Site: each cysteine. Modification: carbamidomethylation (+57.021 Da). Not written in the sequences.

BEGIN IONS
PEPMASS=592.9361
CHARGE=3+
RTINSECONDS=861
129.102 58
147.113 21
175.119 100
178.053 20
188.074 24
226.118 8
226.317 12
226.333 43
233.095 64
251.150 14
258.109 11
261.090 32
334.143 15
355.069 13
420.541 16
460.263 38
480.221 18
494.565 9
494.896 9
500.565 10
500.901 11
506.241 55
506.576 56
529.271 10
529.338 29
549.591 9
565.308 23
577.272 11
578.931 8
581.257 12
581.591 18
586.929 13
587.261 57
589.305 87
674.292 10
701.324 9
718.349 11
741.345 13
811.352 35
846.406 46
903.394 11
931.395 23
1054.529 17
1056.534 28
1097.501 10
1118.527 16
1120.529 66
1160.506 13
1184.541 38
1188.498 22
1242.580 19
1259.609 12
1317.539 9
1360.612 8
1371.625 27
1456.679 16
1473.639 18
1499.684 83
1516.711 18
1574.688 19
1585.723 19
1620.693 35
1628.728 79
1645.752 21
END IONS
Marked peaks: 175.119: y1 | 233.095: a2 | 258.109: internal EQ | 261.090: b2 | 460.263: y3 | 506.241: y11+++ | 506.576: y11+++ isotope | 586.929: prec-H2O+++ | 587.261: prec-NH3+++ | 589.305: y4 | 674.292: b5 | 701.324: y5-NH3 | 718.349: y5 | 846.406: y6 | 903.394: a7 | 931.395: b7 | 1160.506: a9 | 1188.498: b9 | 1242.580: y9-NH3 | 1259.609: y9 | 1317.539: b10 | 1371.625: y10-NH3 | 1473.639: b11 | 1499.684: y11-NH3 | 1516.711: y11 | 1628.728: y12-NH3 | 1645.752: y12
Hits:
1. MEQERQEQEERER (almost certain, 99%)
Modifications: none; Molecular formula: C68H113N25O29S; Monoisotopic mass: 1775.7857 Da; Precursor error: +0.4 ppm; Matched intensity: 56%; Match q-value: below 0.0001; Source protein: Drebrin (Dbn1, Q07266); Position in protein: 211-223; Species: Rattus norvegicus; Precursor neutral mass: 1775.786 Da

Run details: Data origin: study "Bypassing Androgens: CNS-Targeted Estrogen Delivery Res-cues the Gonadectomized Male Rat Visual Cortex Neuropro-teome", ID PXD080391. Organism(s): Rattus norvegicus. The sample: strain: Brown Norway; material: visual cortex; treatment: orchiectomy. Protease: trypsin. What were the spectra measured on? Orbitrap Exploris 480.